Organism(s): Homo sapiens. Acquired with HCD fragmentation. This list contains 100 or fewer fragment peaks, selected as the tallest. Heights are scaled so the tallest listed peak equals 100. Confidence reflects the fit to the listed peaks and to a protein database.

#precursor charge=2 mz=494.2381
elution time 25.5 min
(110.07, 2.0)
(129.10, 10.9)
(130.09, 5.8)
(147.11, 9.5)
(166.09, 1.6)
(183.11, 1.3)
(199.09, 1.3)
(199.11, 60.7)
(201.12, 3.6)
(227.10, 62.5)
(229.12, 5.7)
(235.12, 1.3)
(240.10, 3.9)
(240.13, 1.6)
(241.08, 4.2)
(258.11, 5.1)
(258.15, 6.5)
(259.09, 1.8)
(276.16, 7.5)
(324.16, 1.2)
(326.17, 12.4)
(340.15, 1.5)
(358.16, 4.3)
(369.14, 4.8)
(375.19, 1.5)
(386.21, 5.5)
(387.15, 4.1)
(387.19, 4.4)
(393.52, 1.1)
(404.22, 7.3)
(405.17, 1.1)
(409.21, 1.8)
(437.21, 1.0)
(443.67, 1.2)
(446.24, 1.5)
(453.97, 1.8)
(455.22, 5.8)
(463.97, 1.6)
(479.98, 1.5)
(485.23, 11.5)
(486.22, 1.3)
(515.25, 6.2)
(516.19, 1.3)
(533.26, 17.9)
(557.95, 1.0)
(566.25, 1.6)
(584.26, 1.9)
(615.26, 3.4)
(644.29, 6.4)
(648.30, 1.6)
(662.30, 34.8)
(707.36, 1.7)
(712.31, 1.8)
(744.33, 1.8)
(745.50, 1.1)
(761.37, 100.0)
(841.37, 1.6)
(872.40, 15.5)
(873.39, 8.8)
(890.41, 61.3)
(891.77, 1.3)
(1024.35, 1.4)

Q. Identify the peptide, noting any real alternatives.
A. PEVEEQEK, 0.99

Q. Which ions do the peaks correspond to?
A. y1 at 147.11; y2 at 276.16; y3 at 404.22; y4 at 533.26; y5 at 662.30; y6 at 761.37; y7 at 890.41; b2 at 227.10; b3 at 326.17; b4 at 455.22; b5 at 584.26; b6 at 712.31; y1-H2O at 129.10; y1-NH3 at 130.09; y2-H2O at 258.15; y3-H2O at 386.21; y3-NH3 at 387.19; y4-H2O at 515.25; y5-H2O at 644.29; y7-H2O at 872.40; y7-NH3 at 873.39; b4-H2O at 437.21; a2 at 199.11; parent-H2O^2 at 485.23; int EV-CO at 201.12; int EV at 229.12; int EQ-H2O at 240.10; int EE-H2O at 241.08; int EQ at 258.11; int EE at 259.09; int EVE-H2O at 340.15; int EVE at 358.16; int EEQ-H2O at 369.14; int EEQ at 387.15; int EEQE at 516.19